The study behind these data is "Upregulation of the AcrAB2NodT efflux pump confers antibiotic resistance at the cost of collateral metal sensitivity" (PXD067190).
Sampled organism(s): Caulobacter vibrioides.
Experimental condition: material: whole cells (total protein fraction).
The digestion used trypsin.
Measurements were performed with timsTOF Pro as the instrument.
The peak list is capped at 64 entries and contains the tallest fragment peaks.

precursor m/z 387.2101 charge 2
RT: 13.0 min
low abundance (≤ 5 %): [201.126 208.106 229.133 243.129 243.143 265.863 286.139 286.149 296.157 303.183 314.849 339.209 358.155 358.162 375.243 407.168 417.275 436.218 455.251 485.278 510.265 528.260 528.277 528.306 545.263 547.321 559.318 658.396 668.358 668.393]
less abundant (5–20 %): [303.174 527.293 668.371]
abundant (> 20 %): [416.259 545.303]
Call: DLELAGR (98%)
Mods: none; Formula: C32H56N10O12; Calculated mass: 772.4079 Da; Precursor mass error: -2.9 ppm; Cleavages seen: 4 of 6; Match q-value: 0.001; Species: Caulobacter vibrioides; Precursor neutral mass: 772.406 Da; Order not shown by the fragments: A5-R7
Peaks accounted for: {"y3 +AGR": 303.174, "y4 +L": 416.259, "y5 +E": 545.303, "y6 +L": 658.396, "b3 +DLE": 358.162, "y3-NH3": 286.149, "y5-H2O": 527.293, "y5-NH3": 528.277, "a2": 201.126}